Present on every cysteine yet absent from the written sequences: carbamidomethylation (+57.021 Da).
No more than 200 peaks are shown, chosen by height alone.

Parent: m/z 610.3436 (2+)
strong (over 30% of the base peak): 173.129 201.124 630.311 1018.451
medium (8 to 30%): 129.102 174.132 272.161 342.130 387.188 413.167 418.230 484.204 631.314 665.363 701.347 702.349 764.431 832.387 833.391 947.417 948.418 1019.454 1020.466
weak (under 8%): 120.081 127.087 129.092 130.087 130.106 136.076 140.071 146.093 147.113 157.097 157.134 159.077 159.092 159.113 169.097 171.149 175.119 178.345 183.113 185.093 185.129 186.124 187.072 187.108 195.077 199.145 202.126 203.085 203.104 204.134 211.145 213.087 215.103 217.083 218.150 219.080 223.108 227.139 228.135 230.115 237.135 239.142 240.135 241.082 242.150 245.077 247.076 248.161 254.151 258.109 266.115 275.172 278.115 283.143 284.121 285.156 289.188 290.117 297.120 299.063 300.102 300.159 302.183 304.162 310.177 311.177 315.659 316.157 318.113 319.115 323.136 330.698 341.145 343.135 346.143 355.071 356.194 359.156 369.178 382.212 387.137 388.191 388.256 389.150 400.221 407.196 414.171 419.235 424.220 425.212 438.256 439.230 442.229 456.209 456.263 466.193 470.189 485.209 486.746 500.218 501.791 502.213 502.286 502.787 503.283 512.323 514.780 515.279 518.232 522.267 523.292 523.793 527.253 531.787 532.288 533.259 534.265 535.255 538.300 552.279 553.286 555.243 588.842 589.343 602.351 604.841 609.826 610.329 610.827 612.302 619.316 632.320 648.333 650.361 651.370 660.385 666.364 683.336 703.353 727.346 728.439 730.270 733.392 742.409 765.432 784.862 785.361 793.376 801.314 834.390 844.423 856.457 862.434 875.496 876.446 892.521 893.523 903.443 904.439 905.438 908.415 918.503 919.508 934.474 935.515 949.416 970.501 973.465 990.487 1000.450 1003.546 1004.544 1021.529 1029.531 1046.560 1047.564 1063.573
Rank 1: GVQK[Carbamyl]VLQNYK
ID confidence: high
Modified residues: carbamylation on K4
Elemental formula: C54H90N16O16
Monoisotopic mass: 1218.6721 Da
Explained intensity: 16%
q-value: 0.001
Order not shown by the fragments: G1-V2
Explained peaks: 129.102 a2; 130.087 y1-17; 130.106 a2 iso1; 136.076 Imm-Y; 147.113 y1; 157.097 b2; 285.156 b3; 310.177 y2; 311.177 y2 iso1; 407.196 y3-17; 424.220 y3; 439.230 b4-17; 534.265 y4-18; 535.255 y4-17; 538.300 b5-17; 552.279 y4; 553.286 y4 iso1; 648.333 y5-17; 665.363 y5; 666.364 y5 iso1; 764.431 y6; 765.432 y6 iso1; 918.503 y7-17; 919.508 y7-17 iso1; 1046.560 y8-17; 1047.564 y8-17 iso1

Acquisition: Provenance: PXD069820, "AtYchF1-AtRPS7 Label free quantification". The origin of the sample is Arabidopsis thaliana. Experimental condition: material: whole seedlings; time: 11 days old. Digestion protease: trypsin. Mass spectrometer: Orbitrap Fusion Lumos. Fragmentation method: HCD.